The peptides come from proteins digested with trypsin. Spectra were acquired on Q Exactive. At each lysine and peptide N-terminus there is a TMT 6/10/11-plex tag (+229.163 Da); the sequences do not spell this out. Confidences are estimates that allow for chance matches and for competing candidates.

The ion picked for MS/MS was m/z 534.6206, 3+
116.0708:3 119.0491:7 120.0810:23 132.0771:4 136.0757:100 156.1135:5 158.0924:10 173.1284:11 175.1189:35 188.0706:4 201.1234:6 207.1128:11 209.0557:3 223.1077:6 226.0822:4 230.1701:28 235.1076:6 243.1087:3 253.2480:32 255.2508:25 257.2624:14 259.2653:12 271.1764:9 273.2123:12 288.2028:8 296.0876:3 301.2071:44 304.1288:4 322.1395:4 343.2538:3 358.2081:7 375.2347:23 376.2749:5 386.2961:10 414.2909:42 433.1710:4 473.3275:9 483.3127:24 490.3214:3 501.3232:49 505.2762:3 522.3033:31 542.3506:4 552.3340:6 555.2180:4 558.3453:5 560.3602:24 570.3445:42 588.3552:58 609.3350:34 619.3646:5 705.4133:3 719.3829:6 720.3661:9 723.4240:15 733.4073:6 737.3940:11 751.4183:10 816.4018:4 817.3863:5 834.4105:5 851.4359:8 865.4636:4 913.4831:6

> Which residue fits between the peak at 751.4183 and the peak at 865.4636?
gap=114.0453; residue=asparagine (N); residue mass=114.0429

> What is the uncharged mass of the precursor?
Mass (neutral) 1600.840 Da, computed as (m/z − 1.00728) × 3.

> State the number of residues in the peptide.
Residues: 12.

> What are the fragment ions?
175.1189 y1, 288.2028 y2, 375.2347 y3, 522.3033 y4, 609.3350 y5, 737.3940 y6, 851.4359 y7, 301.2071 b1, 414.2909 b2, 501.3232 b3, 588.3552 b4, 751.4183 b5, 865.4636 b6, 158.0924 y1-NH3, 271.1764 y2-NH3, 358.2081 y3-NH3, 505.2762 y4-NH3, 719.3829 y6-H2O, 720.3661 y6-NH3, 834.4105 y7-NH3, 483.3127 b3-H2O, 570.3445 b4-H2O, 733.4073 b5-H2O, 273.2123 a1, 386.2961 a2, 473.3275 a3, 560.3602 a4, 723.4240 a5, 173.1284 internal LS-CO, 201.1234 internal LS, 207.1128 internal SF-CO, 235.1076 internal SF, 243.1087 internal NQ, 304.1288 internal SFS-H2O, 322.1395 internal SFS, 120.0810 imm F, 136.0757 imm Y, 230.1701 cleaved tag

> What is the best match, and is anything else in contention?
ALSSYNQSFSLR, probability 0.99

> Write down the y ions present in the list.
y1, y2, y3, y4, y5, y6 and y7.

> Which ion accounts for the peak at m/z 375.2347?
m/z 375.2347 is identified as y3, representing the last 3 residues (SLR), charge 1+.

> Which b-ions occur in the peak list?
b1, b2, b3, b4, b5 and b6.

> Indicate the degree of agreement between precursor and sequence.
The expected m/z is 534.6210, making the error -0.8 ppm.